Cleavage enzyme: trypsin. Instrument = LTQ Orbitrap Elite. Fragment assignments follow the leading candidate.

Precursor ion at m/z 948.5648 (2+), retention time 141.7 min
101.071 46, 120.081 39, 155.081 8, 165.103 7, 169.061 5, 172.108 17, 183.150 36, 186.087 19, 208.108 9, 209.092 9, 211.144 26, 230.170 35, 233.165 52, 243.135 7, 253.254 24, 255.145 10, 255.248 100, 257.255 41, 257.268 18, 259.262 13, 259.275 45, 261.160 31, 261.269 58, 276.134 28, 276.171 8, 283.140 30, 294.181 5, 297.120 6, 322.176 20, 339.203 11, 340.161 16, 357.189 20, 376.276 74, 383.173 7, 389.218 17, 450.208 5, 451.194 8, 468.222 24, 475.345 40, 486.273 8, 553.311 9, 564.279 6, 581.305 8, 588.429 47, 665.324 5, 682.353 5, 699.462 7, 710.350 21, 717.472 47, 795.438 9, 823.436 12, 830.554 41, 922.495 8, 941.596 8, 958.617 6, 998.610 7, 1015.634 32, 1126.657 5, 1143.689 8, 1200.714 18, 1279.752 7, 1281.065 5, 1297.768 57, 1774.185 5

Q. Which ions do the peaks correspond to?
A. Imm-Q 101.071 | Imm-F 120.081 | int PG 155.081 | int PL-CO 183.150 | int GQ 186.087 | int PL 211.144 | intact tag 230.170 | a2 233.165 | int LE 243.135 | b2 261.160 | int FQ 276.134 | int PGQ 283.140 | int QPL 339.203 | int PGQG 340.161 | y1 376.276 | b3 389.218 | int PGQGQ 468.222 | y2 475.345 | b4 486.273 | int PGQGQL 581.305 | y3 588.429 | y4-H2O 699.462 | y4 717.472 | y5 830.554 | y6 958.617 | y7-NH3 998.610 | y7 1015.634 | y8-NH3 1126.657 | y8 1143.689 | y9 1200.714 | y10-H2O 1279.752 | y10 1297.768

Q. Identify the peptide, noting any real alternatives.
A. IFQPLPGQGQLELVK(tmt)
Confidence in the match: firm, 99%

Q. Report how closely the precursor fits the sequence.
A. The error is +3.5 ppm relative to the theoretical m/z of 948.5614.

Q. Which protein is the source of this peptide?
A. Cystatin domain-containing protein (MGAL_10B032146, A0A8B6CUI6), residues 76 to 90 (shared; other genes: 1).